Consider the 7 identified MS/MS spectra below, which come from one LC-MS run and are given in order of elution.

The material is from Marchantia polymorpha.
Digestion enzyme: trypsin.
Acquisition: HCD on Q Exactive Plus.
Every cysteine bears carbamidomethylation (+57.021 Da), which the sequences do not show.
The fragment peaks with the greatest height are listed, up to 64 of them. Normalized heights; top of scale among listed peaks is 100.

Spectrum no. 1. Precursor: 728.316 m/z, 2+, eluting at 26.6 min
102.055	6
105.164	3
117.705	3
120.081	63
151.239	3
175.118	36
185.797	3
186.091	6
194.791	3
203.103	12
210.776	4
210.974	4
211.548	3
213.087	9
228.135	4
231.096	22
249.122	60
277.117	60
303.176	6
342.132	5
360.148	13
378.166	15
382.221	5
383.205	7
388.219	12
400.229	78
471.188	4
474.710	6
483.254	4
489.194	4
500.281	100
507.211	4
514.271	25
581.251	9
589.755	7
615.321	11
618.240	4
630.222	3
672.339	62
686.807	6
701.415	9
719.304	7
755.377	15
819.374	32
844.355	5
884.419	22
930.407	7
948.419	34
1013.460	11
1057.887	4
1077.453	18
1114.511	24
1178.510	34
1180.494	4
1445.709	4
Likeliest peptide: FETEEM[Oxidation]GTNPQR via the M+1 peak - 0.99
Assigned peaks:
102.055 E immonium
120.081 F immonium
175.118 y1
203.103 int(ET-CO)
213.087 int(ET-H2O)
231.096 int(ET)
249.122 a2
277.117 b2
303.176 y2
378.166 b3
382.221 y3-H2O
383.205 y3-NH3
400.229 y3
474.710 y8(2+)
489.194 b4-H2O
507.211 b4
514.271 y4
581.251 y10-NH3(2+)
589.755 y10(2+)
615.321 y5
618.240 b5-H2O
672.339 y6
719.304 p-NH3(2+)
755.377 y7-CH4SO
819.374 y7
884.419 y8-CH4SO
930.407 y8-H2O
948.419 y8
1013.460 y9-CH4SO
1077.453 y9
1114.511 y10-CH4SO
1178.510 y10

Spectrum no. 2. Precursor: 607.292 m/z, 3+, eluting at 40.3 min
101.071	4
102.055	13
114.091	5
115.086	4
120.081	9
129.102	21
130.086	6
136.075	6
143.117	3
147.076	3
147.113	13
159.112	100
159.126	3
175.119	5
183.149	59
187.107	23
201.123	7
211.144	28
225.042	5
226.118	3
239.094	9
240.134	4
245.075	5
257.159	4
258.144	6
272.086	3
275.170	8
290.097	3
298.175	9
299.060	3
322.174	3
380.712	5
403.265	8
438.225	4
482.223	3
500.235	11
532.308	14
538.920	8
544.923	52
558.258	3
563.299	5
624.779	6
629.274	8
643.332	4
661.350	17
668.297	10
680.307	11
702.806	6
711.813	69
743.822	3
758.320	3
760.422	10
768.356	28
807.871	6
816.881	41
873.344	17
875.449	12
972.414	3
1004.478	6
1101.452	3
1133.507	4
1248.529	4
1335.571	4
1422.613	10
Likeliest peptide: SVPLSSDEEDVEEKQK via the M+1 peak - 0.99
Assigned peaks:
101.071 Q immonium
102.055 E immonium
129.102 y1-H2O
130.086 y1-NH3
147.113 y1
159.112 a2
183.149 int(PL-CO)
187.107 b2
201.123 int(LS)
211.144 int(PL)
245.075 int(DE)
257.159 y2-H2O
258.144 y2-NH3
272.086 int(SSD-H2O)
275.170 y2
290.097 int(SSD)
298.175 int(PLS)
322.174 y5-H2O(2+)
380.712 y6(2+)
403.265 y3
438.225 y7(2+)
500.235 int(PLSSD)
532.308 y4
544.923 y14(3+)
558.258 y9-H2O(2+)
624.779 y10(2+)
629.274 int(PLSSDE)
643.332 y5-H2O
661.350 y5
668.297 y11(2+)
702.806 y12-H2O(2+)
711.813 y12(2+)
760.422 y6
768.356 y13(2+)
807.871 y14-H2O(2+)
816.881 y14(2+)
875.449 y7
1004.478 y8
1422.613 y12

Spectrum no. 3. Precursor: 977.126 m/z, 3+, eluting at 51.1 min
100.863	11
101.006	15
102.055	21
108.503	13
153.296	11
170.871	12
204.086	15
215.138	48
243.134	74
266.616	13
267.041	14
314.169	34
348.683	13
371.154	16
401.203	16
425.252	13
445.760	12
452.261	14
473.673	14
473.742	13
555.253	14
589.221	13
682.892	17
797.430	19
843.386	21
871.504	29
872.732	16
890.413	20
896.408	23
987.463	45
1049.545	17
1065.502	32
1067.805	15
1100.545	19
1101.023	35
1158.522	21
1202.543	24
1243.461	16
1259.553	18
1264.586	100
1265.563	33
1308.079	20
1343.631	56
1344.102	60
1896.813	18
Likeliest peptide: LEASPDDAGVGSSVSNNNNPTQVEGEGRK via the M+1 peak - 0.90
Assigned peaks:
102.055 E immonium
215.138 a2
243.134 b2
314.169 b3
371.154 int(ASPD)
401.203 b4
987.463 y19(2+)
1065.502 y21(2+)
1101.023 y22(2+)
1158.522 y23(2+)
1264.586 y25(2+)
1308.079 y26(2+)
1343.631 y27(2+)

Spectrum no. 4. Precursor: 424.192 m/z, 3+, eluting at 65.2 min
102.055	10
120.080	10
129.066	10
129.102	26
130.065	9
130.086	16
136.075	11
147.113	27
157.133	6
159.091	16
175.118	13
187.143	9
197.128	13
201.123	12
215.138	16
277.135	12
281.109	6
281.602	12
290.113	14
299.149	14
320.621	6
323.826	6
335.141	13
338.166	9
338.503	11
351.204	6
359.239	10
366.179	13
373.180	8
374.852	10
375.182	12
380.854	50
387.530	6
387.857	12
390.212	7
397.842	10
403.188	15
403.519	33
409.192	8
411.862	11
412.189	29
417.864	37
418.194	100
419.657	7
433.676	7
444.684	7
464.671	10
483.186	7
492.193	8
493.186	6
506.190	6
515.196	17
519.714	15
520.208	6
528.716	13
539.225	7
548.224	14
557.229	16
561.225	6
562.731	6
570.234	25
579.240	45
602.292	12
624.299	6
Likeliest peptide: ITSITDPDGWK with a calcium ion in place of two protons (+37.947 Da); the site is not settled - 0.90
Assigned peaks:
129.102 y1-H2O
130.086 y1-NH3
147.113 y1
159.091 W immonium
187.143 a2
197.128 b2-H2O
215.138 b2
320.621 y5(2+)
373.180 y3-NH3
390.212 y3
419.657 y7-H2O(2+)
519.714 y9-H2O(2+)
520.208 y9-NH3(2+)
528.716 y9(2+)
570.234 y10-H2O(2+)
579.240 y10(2+)

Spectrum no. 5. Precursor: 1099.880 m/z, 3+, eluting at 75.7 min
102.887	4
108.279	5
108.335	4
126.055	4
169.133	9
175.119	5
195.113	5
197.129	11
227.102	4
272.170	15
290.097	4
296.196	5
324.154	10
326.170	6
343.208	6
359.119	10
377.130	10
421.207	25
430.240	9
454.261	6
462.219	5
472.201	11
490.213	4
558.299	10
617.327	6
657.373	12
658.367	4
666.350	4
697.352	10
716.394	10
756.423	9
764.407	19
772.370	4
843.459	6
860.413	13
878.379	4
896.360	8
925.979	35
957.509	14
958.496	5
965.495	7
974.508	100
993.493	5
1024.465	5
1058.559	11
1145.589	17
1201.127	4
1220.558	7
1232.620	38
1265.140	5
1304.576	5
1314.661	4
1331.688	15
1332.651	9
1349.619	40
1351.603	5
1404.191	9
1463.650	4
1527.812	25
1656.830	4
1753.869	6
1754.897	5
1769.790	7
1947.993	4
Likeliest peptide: SSDSIYDQKPVEPPPEPVVSSTNSVVQSAPR via the M+1 peak - 0.99
Assigned peaks:
169.133 int(PV-CO)
175.119 y1
195.113 int(PP)
197.129 int(PV)
227.102 int(EP)
272.170 y2
290.097 b3
296.196 int(PVV)
324.154 int(EPP)
326.170 int(PVE)
343.208 y3
359.119 b4-H2O
377.130 b4
421.207 int(EPPP)
430.240 y4
462.219 a5
472.201 b5-H2O
490.213 b5
558.299 y5
617.327 int(PVEPPP)
657.373 y6
666.350 y13(2+)
756.423 y7
764.407 y15(2+)
772.370 b14(2+)
843.459 y8
896.360 b8
925.979 y18(2+)
957.509 y9
965.495 y19-H2O(2+)
974.508 y19(2+)
1024.465 b9
1058.559 y10
1145.589 y11
1201.127 y23(2+)
1232.620 y12
1314.661 y13-NH3
1331.688 y13
1349.619 b12
1404.191 y26(2+)
1527.812 y15
1656.830 y16
1947.993 y19

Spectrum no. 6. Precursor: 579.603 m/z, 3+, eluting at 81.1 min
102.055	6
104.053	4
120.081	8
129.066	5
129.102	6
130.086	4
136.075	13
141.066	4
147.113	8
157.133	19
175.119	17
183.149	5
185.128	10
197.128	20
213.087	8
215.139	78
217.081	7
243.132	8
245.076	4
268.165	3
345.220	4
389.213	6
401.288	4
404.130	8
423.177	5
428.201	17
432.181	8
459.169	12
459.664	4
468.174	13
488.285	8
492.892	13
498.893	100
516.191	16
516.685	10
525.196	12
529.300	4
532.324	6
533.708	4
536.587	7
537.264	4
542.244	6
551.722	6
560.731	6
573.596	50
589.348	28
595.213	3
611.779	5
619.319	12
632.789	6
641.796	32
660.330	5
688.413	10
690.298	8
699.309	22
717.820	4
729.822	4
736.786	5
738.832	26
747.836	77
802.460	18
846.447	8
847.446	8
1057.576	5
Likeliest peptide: ELPDAQAGDNVGMLLR with a calcium ion in place of two protons (+37.947 Da) (unlocalised) - 0.90
Assigned peaks:
102.055 a1
104.053 M immonium
129.066 int(AG)
175.119 y1
213.087 int(PD)
215.139 a2
243.132 b2
401.288 y3
498.893 y14(3+)
532.324 y4
536.587 y15(3+)
542.244 y10(2+)
573.596 p-H2O(3+)
589.348 y5
632.789 y12-H2O(2+)
641.796 y12(2+)
688.413 y6
690.298 y13-H2O(2+)
699.309 y13(2+)
738.832 y14-H2O(2+)
747.836 y14(2+)
802.460 y7

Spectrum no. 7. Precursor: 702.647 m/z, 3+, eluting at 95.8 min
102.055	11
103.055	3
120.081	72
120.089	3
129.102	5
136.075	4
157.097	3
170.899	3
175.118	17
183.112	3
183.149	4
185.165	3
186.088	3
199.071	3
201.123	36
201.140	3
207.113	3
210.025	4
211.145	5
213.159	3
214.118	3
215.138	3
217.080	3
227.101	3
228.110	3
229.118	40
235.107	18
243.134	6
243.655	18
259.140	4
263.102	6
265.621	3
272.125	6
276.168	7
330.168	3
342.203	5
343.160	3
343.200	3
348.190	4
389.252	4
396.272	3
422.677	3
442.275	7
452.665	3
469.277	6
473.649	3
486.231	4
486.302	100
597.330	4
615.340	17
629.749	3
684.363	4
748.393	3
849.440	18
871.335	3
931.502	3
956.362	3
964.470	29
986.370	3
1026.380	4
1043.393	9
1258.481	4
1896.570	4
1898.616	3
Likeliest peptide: VEIESLFDGVDFSEPLTR with an iron(III) ion in place of three protons (+52.911 Da); the site is not settled - 0.90
Assigned peaks:
102.055 E immonium
120.081 F immonium
129.102 int(GV-CO)
157.097 int(GV)
175.118 y1
183.149 int(PL-CO)
199.071 int(SE-H2O)
201.123 a2
207.113 int(FS-CO)
211.145 int(PL)
215.138 int(LT)
217.080 int(SE)
227.101 int(EP)
229.118 b2
235.107 int(FS)
243.134 int(EI)
243.655 y4(2+)
259.140 y2-NH3
263.102 int(FD)
272.125 int(DGV)
276.168 y2
342.203 b3
348.190 int(SLF)
389.252 y3
469.277 y4-NH3
486.302 y4
597.330 y5-H2O
615.340 y5
684.363 y6-H2O
849.440 y7
871.335 b7
964.470 y8
986.370 b8
1043.393 b9